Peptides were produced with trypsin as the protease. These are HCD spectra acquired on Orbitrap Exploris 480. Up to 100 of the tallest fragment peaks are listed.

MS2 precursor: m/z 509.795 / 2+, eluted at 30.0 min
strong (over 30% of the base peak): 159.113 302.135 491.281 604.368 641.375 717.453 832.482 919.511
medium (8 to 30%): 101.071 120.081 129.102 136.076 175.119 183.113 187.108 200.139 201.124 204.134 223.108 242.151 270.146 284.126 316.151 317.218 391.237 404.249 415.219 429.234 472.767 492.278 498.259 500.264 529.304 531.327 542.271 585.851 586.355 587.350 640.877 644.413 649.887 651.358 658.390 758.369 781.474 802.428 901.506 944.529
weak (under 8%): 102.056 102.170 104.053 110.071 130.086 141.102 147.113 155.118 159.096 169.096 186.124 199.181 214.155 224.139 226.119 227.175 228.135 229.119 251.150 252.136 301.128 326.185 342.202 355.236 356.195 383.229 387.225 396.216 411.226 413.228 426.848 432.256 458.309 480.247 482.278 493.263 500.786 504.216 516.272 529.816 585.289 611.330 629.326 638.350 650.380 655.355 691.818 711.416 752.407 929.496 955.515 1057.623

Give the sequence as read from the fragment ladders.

Precursor: m/z 509.795; charge: 2+; neutral mass: 1017.575 Da.

y-ion ladder, read starting at the C-terminus, from H2O plus a proton (19.018):
y1 147.113: +128.095 = K
y2 204.134: +57.021 = G
y3 317.218: +113.084 = L/I
y4 404.249: +87.031 = S
y5 491.281: +87.032 = S
y6 604.368: +113.087 = L/I
y7 717.453: +113.085 = L/I
y8 832.482: +115.029 = D
y9 919.511: +87.029 = S
Difference between MH+ and the last y ion: 99.07 = V

The b series goes from the N-terminus, and its starting value is a proton (1.007):
b2 187.108: +186.101 = maybe S + V; order not shown
b3 302.135: +115.027 = D
b4 415.219: +113.084 = L/I

The peptide matched here is VSDLLSSIGK; its mass is calculated as 1017.571 Da. The masses do not tell L from I, so that choice is not read from the ladders.

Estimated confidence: firm, 99%
Peak labels: 129.102: y1-H2O; 130.086: y1-NH3; 147.113: y1; 159.113: a2; 169.096: b2-H2O; 183.113: internal LS-H2O; 186.124: y2-H2O; 187.108: b2; 199.181: internal LL-CO; 201.124: internal LS; 204.134: y2; 227.175: internal LL; 229.119: internal DL; 284.126: b3-H2O; 302.135: b3; 316.151: internal SDL; 317.218: y3; 342.202: internal DLL; 387.225: y4-NH3; 404.249: y4; 415.219: b4; 429.234: internal SDLL; 491.281: y5; 500.786: p-H2O(2+); 586.355: y6-H2O; 604.368: y6; 717.453: y7; 832.482: y8; 901.506: y9-H2O; 919.511: y9